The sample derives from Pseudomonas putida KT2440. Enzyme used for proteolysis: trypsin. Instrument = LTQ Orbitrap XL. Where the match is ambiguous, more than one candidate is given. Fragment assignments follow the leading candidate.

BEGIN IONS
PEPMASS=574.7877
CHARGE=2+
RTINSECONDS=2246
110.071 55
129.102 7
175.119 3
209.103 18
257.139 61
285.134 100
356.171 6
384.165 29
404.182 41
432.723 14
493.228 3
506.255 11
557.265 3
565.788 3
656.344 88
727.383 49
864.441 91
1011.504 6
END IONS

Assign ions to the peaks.
y1 +R 175.119; y7 656.344; y8 +A 727.383; y9 +H 864.441; y9++ 432.723; y10 +F 1011.504; y10++ 506.255; b2 +HF 285.134; b4 +HA 493.228; b3-H2O 404.182; a2 257.139; p-H2O++ 565.788; internal HA 209.103; internal FHA 356.171; Imm-H 110.071

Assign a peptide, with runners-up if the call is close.
HFHAPGGNGVR 99%

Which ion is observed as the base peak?
m/z: 285.134 | Ion: b2 | Description: the first 2 residues (HF), charge 1+